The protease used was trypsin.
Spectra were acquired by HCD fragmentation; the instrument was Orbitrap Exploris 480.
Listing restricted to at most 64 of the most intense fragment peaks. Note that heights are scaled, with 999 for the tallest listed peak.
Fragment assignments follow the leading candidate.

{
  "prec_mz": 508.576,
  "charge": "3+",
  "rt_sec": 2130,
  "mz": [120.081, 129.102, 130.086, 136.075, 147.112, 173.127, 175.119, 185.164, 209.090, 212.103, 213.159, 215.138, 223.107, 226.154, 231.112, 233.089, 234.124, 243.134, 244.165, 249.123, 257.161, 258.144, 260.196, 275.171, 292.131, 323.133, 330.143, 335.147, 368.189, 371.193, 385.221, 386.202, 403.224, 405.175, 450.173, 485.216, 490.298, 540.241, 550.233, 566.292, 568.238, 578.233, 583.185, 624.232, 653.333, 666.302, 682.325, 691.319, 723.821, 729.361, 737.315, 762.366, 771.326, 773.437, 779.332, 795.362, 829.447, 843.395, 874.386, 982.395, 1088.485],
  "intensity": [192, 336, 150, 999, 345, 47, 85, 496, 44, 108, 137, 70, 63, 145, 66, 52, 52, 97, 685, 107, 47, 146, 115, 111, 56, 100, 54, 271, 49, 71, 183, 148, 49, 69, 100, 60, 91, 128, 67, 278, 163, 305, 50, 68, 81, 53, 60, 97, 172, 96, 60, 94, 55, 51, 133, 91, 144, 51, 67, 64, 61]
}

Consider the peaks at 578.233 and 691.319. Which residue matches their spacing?
Observed 113.086, residue mass 113.084, matched to leucine or isoleucine (L/I).

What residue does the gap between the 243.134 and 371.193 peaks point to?
For a gap of 128.059, the match is glutamine (Q), with residue mass 128.059.

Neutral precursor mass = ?
Taking the proton mass 1.00728 off the m/z and then multiplying by 3 gives 1522.706 Da.

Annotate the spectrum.
175.119	y1
335.147	y2
450.173	y3
578.233	y4
691.319	y5
243.134	b2
371.193	b3
762.366	b6
215.138	a2
136.075	immonium Y

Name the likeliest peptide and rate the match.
{"LEQYDLAIQDC(+57.02)R": "firm, 98%"}
Looks chimeric with: YPSYGLNYYQQK (3+), giving y1 147.112, y2 275.171, y4 566.292, b5 568.238, b7 795.362, y6 843.395